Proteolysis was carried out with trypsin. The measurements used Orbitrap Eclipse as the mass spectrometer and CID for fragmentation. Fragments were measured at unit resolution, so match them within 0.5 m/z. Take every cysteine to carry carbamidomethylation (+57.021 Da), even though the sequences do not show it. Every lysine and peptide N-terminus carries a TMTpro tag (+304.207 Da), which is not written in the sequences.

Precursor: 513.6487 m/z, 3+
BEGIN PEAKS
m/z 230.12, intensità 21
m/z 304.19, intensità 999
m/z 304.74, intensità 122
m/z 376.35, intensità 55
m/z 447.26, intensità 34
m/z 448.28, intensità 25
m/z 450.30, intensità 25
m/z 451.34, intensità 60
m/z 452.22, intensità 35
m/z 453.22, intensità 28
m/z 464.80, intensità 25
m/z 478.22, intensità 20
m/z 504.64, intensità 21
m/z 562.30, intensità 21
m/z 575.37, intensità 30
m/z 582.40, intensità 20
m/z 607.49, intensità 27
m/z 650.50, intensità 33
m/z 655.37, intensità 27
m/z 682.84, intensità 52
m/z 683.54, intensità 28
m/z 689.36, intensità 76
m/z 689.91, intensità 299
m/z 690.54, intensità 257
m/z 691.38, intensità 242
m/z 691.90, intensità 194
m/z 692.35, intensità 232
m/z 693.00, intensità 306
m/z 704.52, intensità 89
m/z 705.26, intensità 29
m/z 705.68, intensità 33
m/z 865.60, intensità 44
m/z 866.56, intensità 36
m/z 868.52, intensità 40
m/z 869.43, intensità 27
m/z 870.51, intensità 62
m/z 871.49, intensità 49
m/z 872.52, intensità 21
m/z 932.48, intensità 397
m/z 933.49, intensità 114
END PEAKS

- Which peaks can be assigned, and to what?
  607.49 y2 +KR, 304.19 y2^2, 376.35 b1 +A, 562.30 b2 +W, 704.52 b4 +AA, 932.48 b6 +LD, 933.49 b6 13C

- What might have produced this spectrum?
  AWAALDKR
Chance of being right: 98%

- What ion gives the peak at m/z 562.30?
  m/z 562.30 corresponds to b2, i.e. the first 2 residues (AW), charge 1+.

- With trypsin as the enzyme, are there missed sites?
  1, located after K7.

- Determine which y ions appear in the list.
  y2.